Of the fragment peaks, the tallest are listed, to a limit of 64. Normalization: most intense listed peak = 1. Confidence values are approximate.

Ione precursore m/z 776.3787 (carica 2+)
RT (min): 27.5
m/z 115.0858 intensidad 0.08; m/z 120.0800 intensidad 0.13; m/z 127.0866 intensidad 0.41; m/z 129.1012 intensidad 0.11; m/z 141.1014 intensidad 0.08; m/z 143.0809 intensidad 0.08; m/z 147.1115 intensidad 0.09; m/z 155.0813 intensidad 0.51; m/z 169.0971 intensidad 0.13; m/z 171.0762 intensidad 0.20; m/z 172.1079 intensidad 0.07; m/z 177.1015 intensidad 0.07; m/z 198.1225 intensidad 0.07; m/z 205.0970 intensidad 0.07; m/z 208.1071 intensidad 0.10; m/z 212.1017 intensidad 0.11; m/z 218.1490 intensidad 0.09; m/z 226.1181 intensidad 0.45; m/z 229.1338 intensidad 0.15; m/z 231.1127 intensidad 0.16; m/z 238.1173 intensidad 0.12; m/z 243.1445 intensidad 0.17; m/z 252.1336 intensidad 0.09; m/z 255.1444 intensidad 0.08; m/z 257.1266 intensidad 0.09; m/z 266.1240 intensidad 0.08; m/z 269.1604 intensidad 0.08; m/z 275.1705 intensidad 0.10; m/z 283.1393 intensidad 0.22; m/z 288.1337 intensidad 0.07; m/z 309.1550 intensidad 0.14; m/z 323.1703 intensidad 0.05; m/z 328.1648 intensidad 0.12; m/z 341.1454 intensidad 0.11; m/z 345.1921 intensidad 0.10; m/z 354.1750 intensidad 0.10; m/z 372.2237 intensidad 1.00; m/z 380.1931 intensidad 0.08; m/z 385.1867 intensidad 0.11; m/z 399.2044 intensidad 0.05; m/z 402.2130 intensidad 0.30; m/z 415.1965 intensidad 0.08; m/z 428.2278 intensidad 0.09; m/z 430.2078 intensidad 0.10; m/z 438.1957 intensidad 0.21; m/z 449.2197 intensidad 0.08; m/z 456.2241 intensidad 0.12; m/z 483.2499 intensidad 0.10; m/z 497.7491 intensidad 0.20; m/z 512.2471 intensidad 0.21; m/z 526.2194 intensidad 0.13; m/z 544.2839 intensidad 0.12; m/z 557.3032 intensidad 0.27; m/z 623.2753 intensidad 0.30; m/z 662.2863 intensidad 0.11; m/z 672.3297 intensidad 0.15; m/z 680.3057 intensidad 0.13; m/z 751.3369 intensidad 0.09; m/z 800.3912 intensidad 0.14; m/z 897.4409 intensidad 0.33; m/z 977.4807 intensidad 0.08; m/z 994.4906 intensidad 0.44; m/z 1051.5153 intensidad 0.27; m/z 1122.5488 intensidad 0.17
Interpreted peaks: 147.1115 (y1 +K), 218.1490 (y2 +A), 275.1705 (y3 +G), 372.2237 (y4 +P), 557.3032 (y6 +GQ), 672.3297 (y7 +D), 800.3912 (y9 +GA), 897.4409 (y10 +P), 449.2197 (y10++), 994.4906 (y11 +P), 497.7491 (y11++), 1051.5153 (y12 +G), 1122.5488 (y13 +A), 155.0813 (b2 +GP), 226.1181 (b3 +A), 283.1393 (b4 +G), 430.2078 (b5 +F), 129.1012 (y1-H2O), 483.2499 (y5-NH3), 208.1071 (b3-H2O), 127.0866 (a2), 198.1225 (a3), 255.1444 (a4), 402.2130 (a5), 141.1014 (PA-CO internal), 169.0971 (PA internal), 177.1015 (GF-CO internal), 205.0970 (GF internal), 252.1336 (GPP internal), 309.1550 (GPPG internal), 323.1703 (AGPP internal), 341.1454 (PGAD internal), 354.1750 (QPGA internal), 438.1957 (PPGAD internal), 120.0800 (imm(F))
Ranked matches:
1. GPAGFAGPPGADGQPGAK	0.99
Modified residues: none; Formula: C68H102N20O22; Monoisotopic mass: 1550.7478 Da; Bonds covered: 14 of 17; Observed mass: 1550.743 Da

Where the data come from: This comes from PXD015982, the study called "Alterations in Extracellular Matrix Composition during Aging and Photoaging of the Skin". Sample origin: Homo sapiens. The study examines how intrinsic aging and photoaging change the proteomic composition of the human dermal extracellular matrix. Skin from six donors in two groups (likely young and aged) was sampled at the hip, the inner arm (sun-protected) and the forearm (sun-exposed). Each sample was split into sequential cellular, soluble ECM and insoluble ECM fractions, which were analysed separately. Cryo-milled skin was extracted step-wise into a cellular fraction (NaCl/CHAPS), a soluble ECM fraction (chaotrope) and an insoluble ECM fraction (CNBr digest). Each fraction was digested by FASP with trypsin and analysed by nanoLC C18 120-min gradient on an LTQ Orbitrap Velos with top-20 CID. Experimental condition: material: skin, hip; extract: insoluble ECM fraction (CNBr digest). Digestion was done with trypsin. Instrument for these spectra: LTQ Orbitrap Velos.